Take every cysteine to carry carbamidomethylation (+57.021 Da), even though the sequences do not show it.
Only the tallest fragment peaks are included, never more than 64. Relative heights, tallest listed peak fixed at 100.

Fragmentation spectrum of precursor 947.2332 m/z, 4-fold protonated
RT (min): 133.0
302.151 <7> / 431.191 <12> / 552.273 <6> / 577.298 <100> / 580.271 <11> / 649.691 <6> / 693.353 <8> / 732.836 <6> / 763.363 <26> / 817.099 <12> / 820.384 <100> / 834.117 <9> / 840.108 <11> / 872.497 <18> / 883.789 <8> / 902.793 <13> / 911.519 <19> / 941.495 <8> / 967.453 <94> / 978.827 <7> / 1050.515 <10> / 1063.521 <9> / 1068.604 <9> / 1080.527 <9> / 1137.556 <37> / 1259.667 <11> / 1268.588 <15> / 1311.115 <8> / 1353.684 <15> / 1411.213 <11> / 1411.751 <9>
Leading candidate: ALEEHIQSAAYKELHRPALTTSAMGLFGGEPGFEK, 90%
PTMs: none
Chemical formula: C169H261N45O52S
Precursor mass error: +4.1 ppm
Explained intensity: 80%
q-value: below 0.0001
Precursor neutral mass: 3784.904 Da
Order taken from the database: A1-H5, Q7-A10, Y11-A23, G29-E30, P31-K35
Fragment assignments:
302.151 <7> "internal MGL" / 431.191 <12> "internal EPGF" / 552.273 <6> "a5" / 577.298 <100> "y5" / 580.271 <11> "b5" / 649.691 <6> "unknown" / 693.353 <8> "b6" / 732.836 <6> "unknown" / 763.363 <26> "y7" / 817.099 <12> "unknown" / 820.384 <100> "y8" / 834.117 <9> "unknown" / 840.108 <11> "b23³⁺" / 872.497 <18> "unknown" / 883.789 <8> "b24³⁺" / 902.793 <13> "b25³⁺" / 911.519 <19> "unknown" / 941.495 <8> "unknown" / 967.453 <94> "y9" / 978.827 <7> "unknown" / 1050.515 <10> "b10" / 1063.521 <9> "y10-NH3" / 1068.604 <9> "unknown" / 1080.527 <9> "y10" / 1137.556 <37> "y11" / 1259.667 <11> "b23²⁺" / 1268.588 <15> "y12" / 1311.115 <8> "unknown" / 1353.684 <15> "b25²⁺" / 1411.213 <11> "unknown" / 1411.751 <9> "unknown"

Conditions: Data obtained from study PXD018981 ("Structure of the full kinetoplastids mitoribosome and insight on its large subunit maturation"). The study's record names Leishmania tarentolae and Trypanosoma cruzi cruzi. Protease: trypsin. Precursors were fragmented using HCD; instrument: Q Exactive.